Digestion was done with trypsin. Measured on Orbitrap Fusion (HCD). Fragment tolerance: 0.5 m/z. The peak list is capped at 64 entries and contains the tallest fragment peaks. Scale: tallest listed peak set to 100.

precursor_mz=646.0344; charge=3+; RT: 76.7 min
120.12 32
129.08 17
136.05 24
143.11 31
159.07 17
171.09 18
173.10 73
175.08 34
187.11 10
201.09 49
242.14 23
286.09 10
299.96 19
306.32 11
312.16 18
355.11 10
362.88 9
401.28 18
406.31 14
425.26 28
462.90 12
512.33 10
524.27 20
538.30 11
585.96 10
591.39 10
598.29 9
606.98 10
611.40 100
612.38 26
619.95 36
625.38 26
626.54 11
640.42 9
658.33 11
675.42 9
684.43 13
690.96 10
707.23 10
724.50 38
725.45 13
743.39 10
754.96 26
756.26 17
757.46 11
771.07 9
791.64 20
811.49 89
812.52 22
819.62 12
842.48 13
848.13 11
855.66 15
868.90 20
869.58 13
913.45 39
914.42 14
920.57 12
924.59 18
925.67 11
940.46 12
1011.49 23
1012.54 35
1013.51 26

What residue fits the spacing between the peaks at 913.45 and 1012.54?
The step is 99.09; valine (V) has residue mass 99.07 and matches it.

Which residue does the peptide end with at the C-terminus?
Arginine (R).

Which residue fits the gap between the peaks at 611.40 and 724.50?
Subtraction gives 113.10, which matches the residue mass of leucine or isoleucine (L/I) (113.08).

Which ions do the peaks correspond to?
y(1): 175.08
y(2): 312.16
y(3): 425.26
y(4): 524.27
y(5): 611.40
y(5)(2+): 306.32
y(6): 724.50
y(6)(2+): 362.88
y(7): 811.49
y(7)(2+): 406.31
y(8): 924.59
y(8)(2+): 462.90
y(14)(2+): 791.64
y(15)(2+): 848.13
b(2): 171.09
b(3): 242.14
b(9): 913.45
b(10): 1012.54
b(12)(2+): 606.98
a(2): 143.11
y(9)(2+) or a(6): 512.33
y(5)+i: 612.38
y(6)+i: 725.45
y(7)+i: 812.52
b(9)+i: 914.42
y(8)+i: 925.67
b(10)+i: 1013.51

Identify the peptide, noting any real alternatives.
GIALKGEDEVISLSVLHR
Estimated probability: 99%